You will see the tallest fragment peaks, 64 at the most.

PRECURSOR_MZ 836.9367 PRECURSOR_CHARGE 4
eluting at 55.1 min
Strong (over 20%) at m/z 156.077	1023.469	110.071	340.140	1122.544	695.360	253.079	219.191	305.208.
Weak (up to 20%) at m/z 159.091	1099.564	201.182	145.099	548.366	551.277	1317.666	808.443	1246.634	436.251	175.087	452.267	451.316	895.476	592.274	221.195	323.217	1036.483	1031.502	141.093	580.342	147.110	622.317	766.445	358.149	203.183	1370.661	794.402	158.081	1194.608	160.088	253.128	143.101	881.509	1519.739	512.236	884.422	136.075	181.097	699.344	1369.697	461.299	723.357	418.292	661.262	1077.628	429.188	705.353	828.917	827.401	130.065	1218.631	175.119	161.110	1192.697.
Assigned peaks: 548.366 y2 +K(itraq8)P | 881.509 y4 +FW | 1192.697 y7 +PTI | 436.251 b1 +(itraq8)-M | 551.277 b2 +D | 622.317 b3 +A | 723.357 b4 +T | 794.402 b5 +A | 1023.469 b7 +ND | 1122.544 b8 +V | 1077.628 y6-18 | 705.353 b4-18 | 699.344 internal-PPQYNV | 136.075 immonium Y | 159.091 immonium W | 305.208 intact tag
Rank 1: (itraq8)-MDATANDVPPQYNVQGFPTIFWK(itraq8)P
Conf.: 90%
Could also be: none
PTMs: an iTRAQ 8-plex tag on the N-terminus and an iTRAQ 8-plex tag on K23
Molecular formula: C141[13C]14H230N36[15N]2O42S
Calculated monoisotopic mass: 3343.7161 Da
Bond coverage: 10 of 23
Organism: Penaeus vannamei
Order not shown by the fragments: N6-D7, P9-F17, P18-I20, F21-W22, K23-P24

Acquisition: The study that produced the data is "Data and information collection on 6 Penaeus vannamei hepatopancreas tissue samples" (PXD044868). Sample source (organism): Penaeus vannamei. Conditions of this sample: material: hepatopancreas; treatment: white spot syndrome virus infection; time: 12 h post infection. Cleavage enzyme: trypsin. MS instrument: Q Exactive HF.